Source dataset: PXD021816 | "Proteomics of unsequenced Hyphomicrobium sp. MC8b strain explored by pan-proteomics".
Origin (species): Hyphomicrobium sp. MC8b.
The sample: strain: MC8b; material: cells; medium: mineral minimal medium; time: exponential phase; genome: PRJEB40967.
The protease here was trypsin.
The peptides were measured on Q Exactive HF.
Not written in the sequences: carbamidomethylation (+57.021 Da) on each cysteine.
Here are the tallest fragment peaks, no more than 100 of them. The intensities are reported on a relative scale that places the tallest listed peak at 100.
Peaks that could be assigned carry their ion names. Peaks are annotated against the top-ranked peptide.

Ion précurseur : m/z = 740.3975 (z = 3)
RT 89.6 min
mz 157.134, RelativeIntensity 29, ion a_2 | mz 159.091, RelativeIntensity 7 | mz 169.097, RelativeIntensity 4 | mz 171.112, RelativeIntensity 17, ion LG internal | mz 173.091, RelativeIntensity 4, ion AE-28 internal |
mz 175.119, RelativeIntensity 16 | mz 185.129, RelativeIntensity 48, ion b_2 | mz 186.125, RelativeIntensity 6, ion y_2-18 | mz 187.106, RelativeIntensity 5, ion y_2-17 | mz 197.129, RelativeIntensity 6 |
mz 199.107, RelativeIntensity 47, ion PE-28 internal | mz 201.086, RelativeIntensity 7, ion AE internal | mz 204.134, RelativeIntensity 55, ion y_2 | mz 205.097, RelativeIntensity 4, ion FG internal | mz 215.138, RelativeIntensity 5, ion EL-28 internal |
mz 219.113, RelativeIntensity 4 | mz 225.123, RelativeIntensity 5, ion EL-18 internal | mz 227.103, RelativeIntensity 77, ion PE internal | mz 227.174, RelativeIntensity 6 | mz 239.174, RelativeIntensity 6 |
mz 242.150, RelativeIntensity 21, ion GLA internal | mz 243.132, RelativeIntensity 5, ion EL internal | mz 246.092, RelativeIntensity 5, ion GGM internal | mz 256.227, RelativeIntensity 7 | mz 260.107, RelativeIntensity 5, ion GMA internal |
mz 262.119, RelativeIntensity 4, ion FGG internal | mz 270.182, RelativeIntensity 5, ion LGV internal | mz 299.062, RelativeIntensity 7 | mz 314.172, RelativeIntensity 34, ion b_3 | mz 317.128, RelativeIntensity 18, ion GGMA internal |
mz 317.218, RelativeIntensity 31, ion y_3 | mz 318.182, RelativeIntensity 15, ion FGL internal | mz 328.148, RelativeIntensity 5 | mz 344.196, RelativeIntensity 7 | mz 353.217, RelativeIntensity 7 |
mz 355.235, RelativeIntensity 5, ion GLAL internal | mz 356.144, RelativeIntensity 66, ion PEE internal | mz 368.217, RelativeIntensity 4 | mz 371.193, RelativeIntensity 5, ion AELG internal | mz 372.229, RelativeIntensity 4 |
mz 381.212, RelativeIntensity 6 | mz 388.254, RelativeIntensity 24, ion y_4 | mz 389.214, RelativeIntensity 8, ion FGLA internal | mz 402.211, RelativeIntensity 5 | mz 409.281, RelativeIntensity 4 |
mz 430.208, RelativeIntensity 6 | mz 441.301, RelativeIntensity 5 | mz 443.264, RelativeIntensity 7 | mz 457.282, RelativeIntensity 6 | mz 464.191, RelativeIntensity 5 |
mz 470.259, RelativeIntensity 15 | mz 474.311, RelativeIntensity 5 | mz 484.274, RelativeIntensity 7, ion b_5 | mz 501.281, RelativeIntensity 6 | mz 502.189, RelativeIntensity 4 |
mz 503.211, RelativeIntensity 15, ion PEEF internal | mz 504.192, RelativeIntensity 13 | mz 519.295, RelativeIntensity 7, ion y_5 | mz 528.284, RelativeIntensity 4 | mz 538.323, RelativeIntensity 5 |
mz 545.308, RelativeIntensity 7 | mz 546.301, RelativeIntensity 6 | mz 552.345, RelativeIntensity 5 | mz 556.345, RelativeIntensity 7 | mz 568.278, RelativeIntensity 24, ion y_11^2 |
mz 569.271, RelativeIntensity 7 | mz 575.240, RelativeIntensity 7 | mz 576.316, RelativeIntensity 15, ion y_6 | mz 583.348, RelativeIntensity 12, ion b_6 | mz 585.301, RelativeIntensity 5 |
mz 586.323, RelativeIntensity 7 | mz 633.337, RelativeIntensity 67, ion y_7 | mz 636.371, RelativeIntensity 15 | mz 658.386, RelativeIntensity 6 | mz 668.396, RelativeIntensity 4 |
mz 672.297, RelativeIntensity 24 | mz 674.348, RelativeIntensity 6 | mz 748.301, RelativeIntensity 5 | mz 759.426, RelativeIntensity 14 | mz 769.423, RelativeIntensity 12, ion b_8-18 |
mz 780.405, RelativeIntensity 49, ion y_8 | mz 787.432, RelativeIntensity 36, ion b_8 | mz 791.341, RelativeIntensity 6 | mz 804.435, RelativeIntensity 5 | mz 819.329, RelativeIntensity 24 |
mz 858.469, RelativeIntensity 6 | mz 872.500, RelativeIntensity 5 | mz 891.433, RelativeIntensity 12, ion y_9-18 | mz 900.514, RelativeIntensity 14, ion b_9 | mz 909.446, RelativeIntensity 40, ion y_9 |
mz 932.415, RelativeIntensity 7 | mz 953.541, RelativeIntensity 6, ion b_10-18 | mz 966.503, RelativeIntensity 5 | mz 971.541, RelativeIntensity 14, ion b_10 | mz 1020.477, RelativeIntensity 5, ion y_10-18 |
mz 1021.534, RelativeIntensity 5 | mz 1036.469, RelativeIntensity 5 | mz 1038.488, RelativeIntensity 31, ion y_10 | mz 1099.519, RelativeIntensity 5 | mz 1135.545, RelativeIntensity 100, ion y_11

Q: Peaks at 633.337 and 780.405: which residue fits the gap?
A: Between the peaks lies a gap of 147.068, matching phenylalanine (F), for which the residue mass is 147.068.

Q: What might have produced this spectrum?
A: LAELGVFGLALPEEFGGMALGK - 0.99

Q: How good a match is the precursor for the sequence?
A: That is an error of 0.0 ppm, since the calculated m/z is 740.3975.

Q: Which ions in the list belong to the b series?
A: b2, b3, b5, b6, b8, b9 and b10.

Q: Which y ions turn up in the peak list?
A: y2, y3, y4, y5, y6, y7, y8, y9, y10 and y11.

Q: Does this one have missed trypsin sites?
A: It has none.